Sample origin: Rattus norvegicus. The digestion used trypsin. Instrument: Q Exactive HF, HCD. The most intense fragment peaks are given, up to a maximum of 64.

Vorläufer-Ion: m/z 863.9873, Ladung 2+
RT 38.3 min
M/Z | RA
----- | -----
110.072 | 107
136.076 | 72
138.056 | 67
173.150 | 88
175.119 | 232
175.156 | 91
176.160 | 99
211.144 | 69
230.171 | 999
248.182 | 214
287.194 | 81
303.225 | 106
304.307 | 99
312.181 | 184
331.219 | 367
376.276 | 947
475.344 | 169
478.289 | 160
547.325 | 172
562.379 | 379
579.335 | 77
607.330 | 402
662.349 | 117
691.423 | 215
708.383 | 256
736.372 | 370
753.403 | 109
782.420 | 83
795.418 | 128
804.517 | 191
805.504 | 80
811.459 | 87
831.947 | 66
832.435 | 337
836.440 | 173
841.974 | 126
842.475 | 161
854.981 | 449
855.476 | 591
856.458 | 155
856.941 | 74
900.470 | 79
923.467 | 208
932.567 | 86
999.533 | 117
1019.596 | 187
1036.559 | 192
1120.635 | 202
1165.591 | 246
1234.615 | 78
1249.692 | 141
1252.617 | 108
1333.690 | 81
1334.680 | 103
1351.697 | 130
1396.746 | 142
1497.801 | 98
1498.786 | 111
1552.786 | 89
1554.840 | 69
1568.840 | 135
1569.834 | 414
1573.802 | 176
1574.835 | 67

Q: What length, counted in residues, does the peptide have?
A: Residue count: 11.

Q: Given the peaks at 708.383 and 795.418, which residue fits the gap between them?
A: Spacing 87.035 -> serine (S), residue mass 87.032.

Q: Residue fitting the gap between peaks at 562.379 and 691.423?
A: gap=129.044; residue=glutamate (E); residue mass=129.043

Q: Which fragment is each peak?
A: 230.171 tag ion | 376.276 y1 | 855.476 precursor-NH3++ | 854.981 precursor-H2O++ | 607.330 b3 | 562.379 y3 | 331.219 b1 | 708.383 b4 | 1165.591 b8 | 691.423 y4 | 923.467 b6 | 1120.635 y8 | 1036.559 b7 | 804.517 y5 | 1019.596 y7 | 475.344 y2 | 478.289 b2 | 1396.746 y10 | 1249.692 y9 | 1351.697 b10 | 795.418 b5 | 1252.617 b9 | 303.225 a1 | 1334.680 b10-NH3 | 932.567 y6 | 1333.690 b10-H2O | 1234.615 b9-H2O | 579.335 a3

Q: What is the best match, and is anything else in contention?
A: (tmt)-TFETSQLESVK(tmt)
Confidence: 99%

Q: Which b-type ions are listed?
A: b1, b2, b3, b4, b5, b6, b7, b8, b9 and b10.

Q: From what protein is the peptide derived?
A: Zinc finger CCCH type containing 13 (Zc3h13, E9PSN4), residues 1437 to 1447; the same sequence is also encoded elsewhere (other genes: 1).

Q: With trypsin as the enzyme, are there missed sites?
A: Zero.